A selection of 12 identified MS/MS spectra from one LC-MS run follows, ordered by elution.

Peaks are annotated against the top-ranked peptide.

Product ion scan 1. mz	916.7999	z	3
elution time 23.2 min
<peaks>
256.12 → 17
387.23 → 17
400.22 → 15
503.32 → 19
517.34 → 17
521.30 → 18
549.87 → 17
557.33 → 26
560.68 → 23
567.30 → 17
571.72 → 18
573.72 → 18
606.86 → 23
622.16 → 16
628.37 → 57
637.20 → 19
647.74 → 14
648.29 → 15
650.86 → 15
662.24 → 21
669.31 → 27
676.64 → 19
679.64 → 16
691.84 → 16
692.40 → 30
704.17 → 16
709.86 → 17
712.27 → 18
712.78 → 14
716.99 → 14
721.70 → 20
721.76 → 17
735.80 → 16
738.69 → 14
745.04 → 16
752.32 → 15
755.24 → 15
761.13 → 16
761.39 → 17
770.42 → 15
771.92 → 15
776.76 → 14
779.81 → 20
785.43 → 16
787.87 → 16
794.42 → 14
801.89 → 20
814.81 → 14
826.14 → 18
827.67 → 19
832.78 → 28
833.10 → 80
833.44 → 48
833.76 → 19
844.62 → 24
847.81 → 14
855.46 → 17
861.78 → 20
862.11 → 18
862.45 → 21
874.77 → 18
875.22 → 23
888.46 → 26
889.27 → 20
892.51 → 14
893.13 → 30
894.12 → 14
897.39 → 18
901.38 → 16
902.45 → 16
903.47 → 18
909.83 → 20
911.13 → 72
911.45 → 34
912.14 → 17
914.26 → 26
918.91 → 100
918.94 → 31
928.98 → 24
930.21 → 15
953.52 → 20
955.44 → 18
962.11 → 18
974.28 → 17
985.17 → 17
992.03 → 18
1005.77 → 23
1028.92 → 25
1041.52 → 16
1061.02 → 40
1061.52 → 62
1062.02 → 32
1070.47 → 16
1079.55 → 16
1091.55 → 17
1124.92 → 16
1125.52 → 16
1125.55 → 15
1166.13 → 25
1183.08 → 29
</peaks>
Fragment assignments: 567.30 is y5, 669.31 is y13^2, 833.44 is y16^2, 897.39 is y17^2, 1061.52 is y20^2, 387.23 is b4, 628.37 is b6, 955.44 is b9, 770.42 is b14^2, 1005.77 is b19^2, 1091.55 is b21^2, 893.13 is y25^3 or y9, 911.13 is prec-H2O^3
Leading candidate: APAFLQPDDKKSLQQTSGPATAKDSF, 0.90
Error: +0.5 ppm
Residues whose order the peaks leave open: A1-F4, L5-Q6, P7-D9, K11-L13, Q15-P19, A20-T21, A22-F26

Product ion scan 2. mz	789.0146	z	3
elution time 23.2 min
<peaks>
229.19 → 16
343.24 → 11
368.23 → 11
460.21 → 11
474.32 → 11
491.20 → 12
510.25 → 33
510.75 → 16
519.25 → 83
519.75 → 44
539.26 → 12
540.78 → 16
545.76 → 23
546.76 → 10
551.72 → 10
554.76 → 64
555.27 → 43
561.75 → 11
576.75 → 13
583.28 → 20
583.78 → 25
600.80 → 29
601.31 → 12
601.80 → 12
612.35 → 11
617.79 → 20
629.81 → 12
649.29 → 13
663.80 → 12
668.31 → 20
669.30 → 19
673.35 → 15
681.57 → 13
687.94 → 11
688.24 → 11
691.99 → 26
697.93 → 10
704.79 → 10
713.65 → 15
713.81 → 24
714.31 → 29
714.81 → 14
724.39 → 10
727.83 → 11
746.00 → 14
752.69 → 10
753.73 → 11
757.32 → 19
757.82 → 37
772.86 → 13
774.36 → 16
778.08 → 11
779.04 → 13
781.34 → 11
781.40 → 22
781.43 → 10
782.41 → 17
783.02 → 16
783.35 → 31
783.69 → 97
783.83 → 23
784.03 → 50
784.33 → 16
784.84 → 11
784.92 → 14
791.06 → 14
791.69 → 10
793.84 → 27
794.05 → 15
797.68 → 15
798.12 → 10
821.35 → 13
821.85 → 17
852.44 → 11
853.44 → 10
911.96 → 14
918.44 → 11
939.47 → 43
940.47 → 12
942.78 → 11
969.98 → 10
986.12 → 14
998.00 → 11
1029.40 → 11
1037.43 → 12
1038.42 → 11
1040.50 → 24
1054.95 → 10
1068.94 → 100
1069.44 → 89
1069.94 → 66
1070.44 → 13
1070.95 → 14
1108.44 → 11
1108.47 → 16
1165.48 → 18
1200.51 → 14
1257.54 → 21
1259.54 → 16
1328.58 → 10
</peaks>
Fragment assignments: 229.19 is y2, 343.24 is y3, 724.39 is y6, 781.40 is y7, 852.44 is y8, 939.47 is y9, 1040.50 is y10, 1200.51 is y11, 600.80 is y11^2, 1257.54 is y12, 1328.58 is y13, 1037.43 is b9, 519.25 is b9^2, 1108.47 is b10, 554.76 is b10^2, 1165.48 is b11, 583.28 is b11^2, 713.81 is b13^2, 757.32 is b14^2, 1068.94 is b20^2, 784.03 is b15-H2O^2, 783.35 is prec-H2O^3, 940.47 is y9+i
Leading candidate: HVHEFGDNTAGC(+57.02)TSAGPHFNPL, 0.90
Error: -5.2 ppm
Residues whose order the peaks leave open: H1-T9, P17-F19, P21-L22

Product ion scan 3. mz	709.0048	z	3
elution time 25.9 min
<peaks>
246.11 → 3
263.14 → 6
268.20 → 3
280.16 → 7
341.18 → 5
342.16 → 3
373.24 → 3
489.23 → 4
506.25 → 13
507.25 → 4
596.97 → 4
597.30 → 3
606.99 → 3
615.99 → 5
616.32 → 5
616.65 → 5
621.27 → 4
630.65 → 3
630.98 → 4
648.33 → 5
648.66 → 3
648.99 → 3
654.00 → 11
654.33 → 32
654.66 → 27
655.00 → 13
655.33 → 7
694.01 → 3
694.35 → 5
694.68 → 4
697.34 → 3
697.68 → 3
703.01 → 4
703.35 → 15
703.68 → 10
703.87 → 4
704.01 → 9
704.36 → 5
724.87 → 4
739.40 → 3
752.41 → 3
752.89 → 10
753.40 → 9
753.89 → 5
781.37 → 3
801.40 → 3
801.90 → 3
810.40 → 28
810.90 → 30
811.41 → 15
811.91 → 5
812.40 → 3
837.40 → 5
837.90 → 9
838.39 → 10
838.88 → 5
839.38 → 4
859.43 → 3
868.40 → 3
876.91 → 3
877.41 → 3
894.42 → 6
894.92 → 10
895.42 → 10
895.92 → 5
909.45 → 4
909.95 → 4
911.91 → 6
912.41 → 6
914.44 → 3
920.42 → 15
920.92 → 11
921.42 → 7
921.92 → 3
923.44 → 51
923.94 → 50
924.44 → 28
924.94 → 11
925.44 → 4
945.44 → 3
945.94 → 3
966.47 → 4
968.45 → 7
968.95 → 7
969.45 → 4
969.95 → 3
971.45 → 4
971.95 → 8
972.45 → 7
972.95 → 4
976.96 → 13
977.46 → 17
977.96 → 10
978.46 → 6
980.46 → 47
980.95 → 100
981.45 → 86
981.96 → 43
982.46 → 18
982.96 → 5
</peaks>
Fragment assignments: 280.16 is y2, 506.25 is y4, 621.27 is y5, 920.42 is y15^2, 977.46 is y16^2, 373.24 is b4, 752.41 is b7, 912.41 is b8, 752.89 is b13^2, 810.40 is b14^2, 923.44 is b16^2, 980.95 is b17^2, 654.33 is b17^3, 971.95 is b17-NH3^2 or b17-H2O^2, 507.25 is y4+i
Leading candidate: ATLSELHC(+57.02)DKLHVDPENF, 0.99
Error: -1.0 ppm
Residues whose order the peaks leave open: A1-T2, E5-H7, D9-V13, P15-E16

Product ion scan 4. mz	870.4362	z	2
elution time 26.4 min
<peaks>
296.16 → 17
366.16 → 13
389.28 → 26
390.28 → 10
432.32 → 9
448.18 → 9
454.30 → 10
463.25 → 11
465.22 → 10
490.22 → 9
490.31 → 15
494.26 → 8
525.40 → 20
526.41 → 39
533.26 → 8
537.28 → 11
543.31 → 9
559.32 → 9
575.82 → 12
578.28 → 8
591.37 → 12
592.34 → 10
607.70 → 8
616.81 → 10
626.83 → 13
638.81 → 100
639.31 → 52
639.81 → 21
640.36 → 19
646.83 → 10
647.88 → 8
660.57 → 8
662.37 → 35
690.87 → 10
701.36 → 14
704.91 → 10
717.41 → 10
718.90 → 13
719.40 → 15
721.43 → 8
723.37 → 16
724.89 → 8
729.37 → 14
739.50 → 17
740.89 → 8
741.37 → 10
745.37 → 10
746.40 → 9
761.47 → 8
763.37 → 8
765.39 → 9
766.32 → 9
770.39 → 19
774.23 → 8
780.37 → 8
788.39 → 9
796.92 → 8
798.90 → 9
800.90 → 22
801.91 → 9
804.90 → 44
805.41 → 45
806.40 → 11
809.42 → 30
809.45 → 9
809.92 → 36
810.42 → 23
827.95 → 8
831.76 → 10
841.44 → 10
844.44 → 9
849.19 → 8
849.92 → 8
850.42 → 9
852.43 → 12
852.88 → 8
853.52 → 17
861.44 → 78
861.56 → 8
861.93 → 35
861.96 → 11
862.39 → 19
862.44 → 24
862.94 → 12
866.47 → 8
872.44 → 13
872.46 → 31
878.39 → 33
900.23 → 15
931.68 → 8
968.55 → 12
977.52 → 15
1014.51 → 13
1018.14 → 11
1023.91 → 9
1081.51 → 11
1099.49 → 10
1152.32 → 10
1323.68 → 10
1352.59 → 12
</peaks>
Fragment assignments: 389.28 is y3, 490.31 is y4, 805.41 is y7, 862.44 is y8, 977.52 is y9, 639.31 is y12^2, 770.39 is y14^2, 463.25 is b4, 763.37 is b7, 878.39 is b8, 804.90 is b15^2, 788.39 is y7-NH3, 844.44 is y8-H2O, 745.37 is b7-H2O, 591.37 is y5 or b5, 861.44 is prec-H2O^2, 806.40 is y7+i
Leading candidate: SLFDKDGDGTITTKEL, 0.99
Error: -2.7 ppm
Residues whose order the peaks leave open: S1-L2, F3-D4, K5-G7, T10-T12, K14-E15

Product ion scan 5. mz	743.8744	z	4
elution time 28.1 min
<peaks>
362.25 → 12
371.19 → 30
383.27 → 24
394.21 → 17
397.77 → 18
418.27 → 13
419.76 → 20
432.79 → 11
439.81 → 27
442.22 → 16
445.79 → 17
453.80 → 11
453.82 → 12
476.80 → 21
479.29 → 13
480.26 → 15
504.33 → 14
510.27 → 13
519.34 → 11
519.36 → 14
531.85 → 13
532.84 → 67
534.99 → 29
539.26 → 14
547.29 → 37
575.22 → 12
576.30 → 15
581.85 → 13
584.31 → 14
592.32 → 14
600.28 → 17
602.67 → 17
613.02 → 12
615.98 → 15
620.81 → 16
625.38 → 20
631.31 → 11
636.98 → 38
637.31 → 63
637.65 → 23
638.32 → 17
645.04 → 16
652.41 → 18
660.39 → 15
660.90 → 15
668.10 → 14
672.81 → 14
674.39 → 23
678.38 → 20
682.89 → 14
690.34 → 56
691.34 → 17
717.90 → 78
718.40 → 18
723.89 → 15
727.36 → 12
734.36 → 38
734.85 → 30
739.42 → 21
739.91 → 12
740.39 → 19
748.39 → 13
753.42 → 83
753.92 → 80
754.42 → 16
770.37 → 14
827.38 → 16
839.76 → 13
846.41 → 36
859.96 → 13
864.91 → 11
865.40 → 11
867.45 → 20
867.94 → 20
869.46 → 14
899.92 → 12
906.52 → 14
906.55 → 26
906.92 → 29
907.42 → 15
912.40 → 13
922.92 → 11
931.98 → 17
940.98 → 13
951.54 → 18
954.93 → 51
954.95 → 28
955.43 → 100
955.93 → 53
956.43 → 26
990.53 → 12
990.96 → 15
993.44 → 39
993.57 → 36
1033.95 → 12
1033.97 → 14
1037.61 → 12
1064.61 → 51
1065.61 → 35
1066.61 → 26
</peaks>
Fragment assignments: 576.30 is y4, 690.34 is y5, 846.41 is y7, 993.44 is y8, 734.36 is y12^2, 827.38 is y14^2, 955.43 is y17^2, 637.31 is y17^3, 1033.97 is y19^2, 1064.61 is b11, 532.84 is b11^2, 660.39 is b14^2, 717.90 is b15^2, 753.42 is b16^2, 867.45 is b18^2, 940.98 is b19^2, 906.52 is b9 or y16^2, 990.53 is b20^2 or y18^2, 691.34 is y5+i, 1065.61 is b11+i
Leading candidate: (-17.03)-QGGAKRVIISAPSADAPMFVM(+15.99)GVNHEKY, 0.98
Error: +0.0 ppm
Residues whose order the peaks leave open: Q1-I9, S10-A11, P12-A14, P17-M18, G22-V23, H25-Y28

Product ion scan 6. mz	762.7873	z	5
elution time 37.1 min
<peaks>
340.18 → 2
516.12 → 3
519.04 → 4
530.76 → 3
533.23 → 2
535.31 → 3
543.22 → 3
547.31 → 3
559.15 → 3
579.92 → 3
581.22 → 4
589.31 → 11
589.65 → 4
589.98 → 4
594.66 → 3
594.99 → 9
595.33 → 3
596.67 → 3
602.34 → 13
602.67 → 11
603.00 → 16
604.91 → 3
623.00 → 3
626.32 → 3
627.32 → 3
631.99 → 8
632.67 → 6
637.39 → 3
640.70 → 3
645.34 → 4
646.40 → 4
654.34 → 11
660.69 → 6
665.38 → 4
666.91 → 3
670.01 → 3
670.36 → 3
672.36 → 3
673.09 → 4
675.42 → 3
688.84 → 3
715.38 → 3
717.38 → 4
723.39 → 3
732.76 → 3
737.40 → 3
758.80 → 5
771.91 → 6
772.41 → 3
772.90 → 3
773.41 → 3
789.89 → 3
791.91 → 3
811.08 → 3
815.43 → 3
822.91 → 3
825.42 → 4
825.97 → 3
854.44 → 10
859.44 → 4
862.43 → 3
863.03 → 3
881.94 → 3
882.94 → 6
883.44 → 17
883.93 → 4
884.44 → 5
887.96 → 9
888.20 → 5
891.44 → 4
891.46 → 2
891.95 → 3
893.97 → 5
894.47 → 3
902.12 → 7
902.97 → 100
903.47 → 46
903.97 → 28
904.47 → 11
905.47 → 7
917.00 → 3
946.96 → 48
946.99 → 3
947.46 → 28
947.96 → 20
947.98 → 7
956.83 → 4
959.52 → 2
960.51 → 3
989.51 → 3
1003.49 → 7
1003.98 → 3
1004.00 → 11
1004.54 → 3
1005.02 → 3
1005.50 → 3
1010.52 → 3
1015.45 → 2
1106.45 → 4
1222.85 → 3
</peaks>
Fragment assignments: 854.44 is y15^2, 902.97 is y16^2, 602.34 is y16^3, 645.34 is b6, 946.96 is b16^2, 631.99 is b16^3, 1004.00 is y26^3 or b17^2
Leading candidate: SNISKDRRYADLTEDQLPSC(+57.02)ESLKDTIARALPF, 0.90
Error: -1.4 ppm
Residues whose order the peaks leave open: S1-D6, R7-Q16, S19-F33

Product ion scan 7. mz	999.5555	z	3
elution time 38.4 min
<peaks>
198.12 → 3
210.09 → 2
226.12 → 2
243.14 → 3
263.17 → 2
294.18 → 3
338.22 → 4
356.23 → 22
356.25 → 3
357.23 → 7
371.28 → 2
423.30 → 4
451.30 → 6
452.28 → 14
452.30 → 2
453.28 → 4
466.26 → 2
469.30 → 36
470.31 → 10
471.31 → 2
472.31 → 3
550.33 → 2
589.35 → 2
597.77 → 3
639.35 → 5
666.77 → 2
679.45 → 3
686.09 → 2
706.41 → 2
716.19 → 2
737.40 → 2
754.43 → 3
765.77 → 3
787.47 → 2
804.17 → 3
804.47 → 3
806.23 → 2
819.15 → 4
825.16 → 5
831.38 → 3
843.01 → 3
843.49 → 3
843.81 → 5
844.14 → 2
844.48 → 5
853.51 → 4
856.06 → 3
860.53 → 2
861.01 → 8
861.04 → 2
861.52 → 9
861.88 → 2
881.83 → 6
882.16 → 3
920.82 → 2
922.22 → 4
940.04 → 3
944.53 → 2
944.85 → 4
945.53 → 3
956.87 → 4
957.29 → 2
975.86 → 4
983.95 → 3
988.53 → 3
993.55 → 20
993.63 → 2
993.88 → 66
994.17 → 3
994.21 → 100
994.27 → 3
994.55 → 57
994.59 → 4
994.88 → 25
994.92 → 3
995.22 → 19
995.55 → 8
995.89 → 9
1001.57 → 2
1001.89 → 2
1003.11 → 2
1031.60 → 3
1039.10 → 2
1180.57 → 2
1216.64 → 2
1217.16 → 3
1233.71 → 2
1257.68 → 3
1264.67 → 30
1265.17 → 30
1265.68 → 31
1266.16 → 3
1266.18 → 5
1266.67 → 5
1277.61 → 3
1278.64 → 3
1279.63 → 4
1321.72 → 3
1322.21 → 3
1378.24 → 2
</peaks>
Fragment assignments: 1277.61 is y12, 1264.67 is y26^2, 243.14 is b2, 356.23 is b3, 469.30 is b4, 338.22 is b3-H2O, 451.30 is b4-H2O, 452.28 is b4-NH3, 993.88 is prec-H2O^3, 470.31 is b4+i, 1278.64 is y12+i
Leading candidate: QNIIPASTGAAKAVGKVIPELNGKLTGMAF, 0.90
Error: -2.7 ppm
Residues whose order the peaks leave open: Q1-N2, P5-I18, P19-F30

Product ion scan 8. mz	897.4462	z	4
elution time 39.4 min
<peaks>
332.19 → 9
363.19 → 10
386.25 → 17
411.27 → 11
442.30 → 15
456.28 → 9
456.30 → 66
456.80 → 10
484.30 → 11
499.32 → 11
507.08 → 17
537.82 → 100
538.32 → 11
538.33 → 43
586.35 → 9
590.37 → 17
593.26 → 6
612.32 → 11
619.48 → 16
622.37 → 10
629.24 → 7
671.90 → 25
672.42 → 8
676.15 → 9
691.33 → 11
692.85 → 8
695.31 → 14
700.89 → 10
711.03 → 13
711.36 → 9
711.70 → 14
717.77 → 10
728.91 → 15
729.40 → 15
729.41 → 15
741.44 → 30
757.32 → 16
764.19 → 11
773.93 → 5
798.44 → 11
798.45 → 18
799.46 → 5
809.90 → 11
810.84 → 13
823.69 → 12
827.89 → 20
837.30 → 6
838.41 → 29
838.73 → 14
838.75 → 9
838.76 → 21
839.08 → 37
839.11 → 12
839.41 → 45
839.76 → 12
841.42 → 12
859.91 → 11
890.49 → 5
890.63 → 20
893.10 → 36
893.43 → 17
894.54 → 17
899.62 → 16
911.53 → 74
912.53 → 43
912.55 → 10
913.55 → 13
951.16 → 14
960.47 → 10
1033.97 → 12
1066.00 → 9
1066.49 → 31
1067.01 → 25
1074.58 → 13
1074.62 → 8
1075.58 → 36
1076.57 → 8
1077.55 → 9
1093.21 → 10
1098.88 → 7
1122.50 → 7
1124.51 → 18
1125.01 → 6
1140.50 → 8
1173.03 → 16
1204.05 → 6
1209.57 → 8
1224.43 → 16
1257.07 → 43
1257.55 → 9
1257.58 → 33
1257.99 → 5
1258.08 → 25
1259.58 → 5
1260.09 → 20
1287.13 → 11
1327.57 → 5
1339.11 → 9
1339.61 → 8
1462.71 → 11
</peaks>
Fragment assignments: 691.33 is y6, 1066.49 is y19^2, 1173.03 is y21^2, 1257.07 is y23^2, 499.32 is b5, 741.44 is b7, 798.45 is b8, 911.53 is b9, 456.30 is b9^2, 1074.58 is b10, 537.82 is b10^2, 586.35 is b11^2, 728.91 is b14^2, 890.49 is b25^3, 411.27 is b4-NH3, 799.46 is b8+i, 912.53 is b9+i
Leading candidate: SRAIAELGIYPAVDPLDSTSRIMDPNIVGSEHY, 0.90
Error: -6.0 ppm
Residues whose order the peaks leave open: S1-A5, E6-L7, V13-D14, P15-P25, N26-I27, V28-Y33

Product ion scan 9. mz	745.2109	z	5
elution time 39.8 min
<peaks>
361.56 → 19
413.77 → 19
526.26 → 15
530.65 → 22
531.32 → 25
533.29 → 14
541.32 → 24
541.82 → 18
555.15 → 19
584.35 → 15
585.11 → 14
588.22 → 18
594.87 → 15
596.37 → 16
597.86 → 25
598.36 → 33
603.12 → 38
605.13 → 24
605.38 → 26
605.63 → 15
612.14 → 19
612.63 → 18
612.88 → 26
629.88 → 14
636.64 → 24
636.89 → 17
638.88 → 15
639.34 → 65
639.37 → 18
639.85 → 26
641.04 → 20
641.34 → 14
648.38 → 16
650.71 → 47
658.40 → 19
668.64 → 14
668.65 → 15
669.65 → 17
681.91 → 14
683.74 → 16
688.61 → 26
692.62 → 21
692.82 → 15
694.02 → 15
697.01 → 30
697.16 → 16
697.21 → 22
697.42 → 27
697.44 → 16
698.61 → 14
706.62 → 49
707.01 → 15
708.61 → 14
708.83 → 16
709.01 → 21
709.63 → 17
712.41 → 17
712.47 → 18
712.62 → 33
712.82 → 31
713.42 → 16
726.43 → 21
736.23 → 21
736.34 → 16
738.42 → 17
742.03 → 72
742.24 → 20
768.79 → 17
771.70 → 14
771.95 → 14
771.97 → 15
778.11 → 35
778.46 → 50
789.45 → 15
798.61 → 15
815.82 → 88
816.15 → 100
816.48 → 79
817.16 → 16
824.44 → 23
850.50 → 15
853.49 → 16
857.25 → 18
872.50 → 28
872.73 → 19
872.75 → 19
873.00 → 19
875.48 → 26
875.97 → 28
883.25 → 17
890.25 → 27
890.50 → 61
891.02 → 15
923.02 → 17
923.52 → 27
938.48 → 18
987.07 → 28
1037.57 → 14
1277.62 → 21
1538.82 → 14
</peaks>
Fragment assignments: 526.26 is y5, 639.34 is y6, 824.44 is y8, 938.48 is y9, 1277.62 is y12, 923.02 is y18^2, 987.07 is y19^2, 726.43 is b7, 541.32 is b10^2, 597.86 is b11^2, 650.71 is b20^3, 778.46 is b24^3, 816.15 is b25^3
Leading candidate: RDGRGALQNIIPASTGAAKAVGKVIPELNGKLTGMAF, 0.90
Error: -7.5 ppm
Residues whose order the peaks leave open: R1-L7, Q8-I10, P12-A18, V21-V24, P26-L28, G30-K31, T33-F37

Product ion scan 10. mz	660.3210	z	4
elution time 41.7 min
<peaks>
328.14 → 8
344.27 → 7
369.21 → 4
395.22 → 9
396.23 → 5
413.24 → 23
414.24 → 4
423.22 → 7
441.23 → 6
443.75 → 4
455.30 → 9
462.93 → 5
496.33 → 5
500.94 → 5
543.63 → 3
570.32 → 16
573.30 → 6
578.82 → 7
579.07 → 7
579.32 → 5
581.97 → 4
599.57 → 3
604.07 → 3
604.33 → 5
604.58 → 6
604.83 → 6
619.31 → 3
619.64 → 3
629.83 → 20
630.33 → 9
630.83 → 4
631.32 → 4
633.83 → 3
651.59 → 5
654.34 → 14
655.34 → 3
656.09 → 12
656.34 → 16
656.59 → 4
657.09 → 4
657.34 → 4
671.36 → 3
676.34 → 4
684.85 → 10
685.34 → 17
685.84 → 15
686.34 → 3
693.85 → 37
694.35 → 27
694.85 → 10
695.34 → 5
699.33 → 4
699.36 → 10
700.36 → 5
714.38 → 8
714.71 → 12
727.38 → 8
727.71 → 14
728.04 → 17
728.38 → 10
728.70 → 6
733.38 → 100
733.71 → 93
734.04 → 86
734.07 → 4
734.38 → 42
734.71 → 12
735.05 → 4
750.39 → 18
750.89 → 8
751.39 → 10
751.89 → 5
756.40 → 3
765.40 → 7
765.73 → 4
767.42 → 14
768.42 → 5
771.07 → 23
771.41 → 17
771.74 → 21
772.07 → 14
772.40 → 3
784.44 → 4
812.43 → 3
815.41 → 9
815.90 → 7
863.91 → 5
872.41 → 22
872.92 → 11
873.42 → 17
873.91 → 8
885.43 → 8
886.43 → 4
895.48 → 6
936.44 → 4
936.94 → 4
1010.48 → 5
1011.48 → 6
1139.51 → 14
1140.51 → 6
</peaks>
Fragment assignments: 496.33 is y4, 756.40 is y6, 885.43 is y7, 629.83 is y10^2, 693.85 is y11^2, 872.41 is y14^2, 714.71 is y17^3, 733.38 is y18^3, 771.41 is y19^3, 328.14 is b3, 441.23 is b4, 654.34 is b6, 767.42 is b7, 895.48 is b8, 1010.48 is b9, 1139.51 is b10, 570.32 is b10^2, 423.22 is b4-H2O, 413.24 is a4, 750.39 is y12^2 or b7-NH3, 656.09 is prec-H2O^4, 655.34 is b6+i, 768.42 is b7+i, 886.43 is y7+i, 1140.51 is b10+i
Leading candidate: (-17.03)-QDTIGRLQDEIQNMKEEMARHL, 0.99
Error: -3.4 ppm
Residues whose order the peaks leave open: Q1-T3, N13-K15, E17-M18, A19-L22

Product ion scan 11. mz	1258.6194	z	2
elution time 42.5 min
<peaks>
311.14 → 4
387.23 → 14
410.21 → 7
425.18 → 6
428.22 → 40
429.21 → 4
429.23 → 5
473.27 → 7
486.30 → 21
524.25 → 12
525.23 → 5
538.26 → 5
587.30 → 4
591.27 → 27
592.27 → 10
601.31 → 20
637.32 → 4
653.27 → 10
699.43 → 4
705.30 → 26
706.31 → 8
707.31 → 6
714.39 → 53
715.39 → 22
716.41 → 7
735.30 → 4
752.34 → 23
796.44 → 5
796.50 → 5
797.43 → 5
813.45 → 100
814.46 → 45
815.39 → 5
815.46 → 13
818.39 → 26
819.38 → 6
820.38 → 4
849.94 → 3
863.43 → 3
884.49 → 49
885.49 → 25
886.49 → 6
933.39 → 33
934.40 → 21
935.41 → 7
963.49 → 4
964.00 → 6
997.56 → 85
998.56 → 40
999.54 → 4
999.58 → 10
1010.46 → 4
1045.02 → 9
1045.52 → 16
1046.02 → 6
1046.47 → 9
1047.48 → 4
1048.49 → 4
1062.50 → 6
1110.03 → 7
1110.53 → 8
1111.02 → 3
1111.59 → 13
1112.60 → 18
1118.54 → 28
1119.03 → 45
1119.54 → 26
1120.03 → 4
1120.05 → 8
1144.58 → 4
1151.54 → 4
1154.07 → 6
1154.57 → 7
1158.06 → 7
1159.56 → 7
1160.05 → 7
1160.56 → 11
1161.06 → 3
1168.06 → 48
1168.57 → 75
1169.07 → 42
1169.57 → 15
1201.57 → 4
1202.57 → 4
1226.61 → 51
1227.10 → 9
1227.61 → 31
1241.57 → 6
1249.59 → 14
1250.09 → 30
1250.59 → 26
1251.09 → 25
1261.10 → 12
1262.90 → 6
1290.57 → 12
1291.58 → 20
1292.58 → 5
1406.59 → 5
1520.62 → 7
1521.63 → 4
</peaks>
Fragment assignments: 428.22 is y3, 591.27 is y4, 705.30 is y5, 818.39 is y6, 933.39 is y7, 1046.47 is y8, 1290.57 is y10, 1158.06 is y20^2, 1201.57 is y21^2, 387.23 is b4, 486.30 is b5, 601.31 is b6, 714.39 is b7, 813.45 is b8, 884.49 is b9, 997.56 is b10, 1111.59 is b11, 1226.61 is b12, 1045.02 is b19^2, 1119.03 is b20^2, 1168.57 is b21^2, 410.21 is y3-H2O, 796.50 is b8-NH3, 1250.09 is prec-H2O^2, 1250.59 is prec-NH3^2, 429.21 is y3+i, 592.27 is y4+i, 706.31 is y5+i, 715.39 is b7+i, 814.46 is b8+i, 819.38 is y6+i, 885.49 is b9+i, 934.40 is y7+i, 998.56 is b10+i, 1047.48 is y8+i
Leading candidate: NSGKVDIVAINDPFIDLNYM(+15.99)VY, 0.99
Error: -2.5 ppm
Residues whose order the peaks leave open: G3-K4, P13-F14

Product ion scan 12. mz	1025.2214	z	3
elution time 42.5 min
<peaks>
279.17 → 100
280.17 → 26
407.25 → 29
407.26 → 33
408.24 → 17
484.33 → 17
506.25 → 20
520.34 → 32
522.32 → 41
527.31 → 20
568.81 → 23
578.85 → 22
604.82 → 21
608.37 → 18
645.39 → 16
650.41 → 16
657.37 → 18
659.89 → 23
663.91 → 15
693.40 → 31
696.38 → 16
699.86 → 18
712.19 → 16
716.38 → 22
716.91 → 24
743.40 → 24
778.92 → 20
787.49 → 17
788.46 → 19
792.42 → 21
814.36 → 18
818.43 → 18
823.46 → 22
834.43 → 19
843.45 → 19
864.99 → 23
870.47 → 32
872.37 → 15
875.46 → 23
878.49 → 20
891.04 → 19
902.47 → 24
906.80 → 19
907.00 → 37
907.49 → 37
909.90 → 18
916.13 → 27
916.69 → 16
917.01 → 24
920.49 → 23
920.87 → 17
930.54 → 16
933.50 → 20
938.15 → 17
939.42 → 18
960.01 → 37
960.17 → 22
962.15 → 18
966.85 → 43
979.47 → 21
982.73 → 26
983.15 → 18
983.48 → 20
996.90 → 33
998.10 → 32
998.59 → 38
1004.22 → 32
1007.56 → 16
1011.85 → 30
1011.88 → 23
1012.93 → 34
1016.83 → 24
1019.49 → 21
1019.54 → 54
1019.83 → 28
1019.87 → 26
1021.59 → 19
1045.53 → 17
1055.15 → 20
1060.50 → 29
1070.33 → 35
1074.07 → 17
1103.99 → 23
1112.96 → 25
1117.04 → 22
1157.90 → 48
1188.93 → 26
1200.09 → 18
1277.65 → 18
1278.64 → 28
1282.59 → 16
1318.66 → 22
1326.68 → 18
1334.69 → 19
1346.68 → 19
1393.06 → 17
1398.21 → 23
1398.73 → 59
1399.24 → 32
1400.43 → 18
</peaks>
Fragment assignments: 279.17 is y2, 407.26 is y3, 520.34 is y4, 920.49 is y8, 1318.66 is y12, 522.32 is b10^2, 578.85 is b11^2, 1326.68 is b13, 663.91 is b13^2, 878.49 is b18^2, 907.00 is b19^2, 1277.65 is b26^2, 1398.73 is b28^2, 484.33 is b5-NH3, 1019.54 is prec-H2O^3
Leading candidate: TGKTITDVINIGIGGSDLGPLMVTEALKPY, 0.90
Error: +0.2 ppm
Residues whose order the peaks leave open: T1-N10, G12-I13, G14-L18, P20-M22, V23-A26, P29-Y30

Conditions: The analysed material came from Homo sapiens. Proteogenomic atlas of the healthy human neural retina, combining long-read RNA sequencing, whole-genome sequencing and shotgun proteomics to find novel transcript and protein isoforms. Neural retina from three donors without visual impairment was digested with several proteases to maximise coverage and searched against a custom database of predicted novel open reading frames. Sample details: material: neural retina; clinical group: healthy (no visual impairment). Digestion enzyme: chymotrypsin. Instrument of acquisition: timsTOF Pro 2. Fragment masses are of low resolution, good to about 0.5 m/z.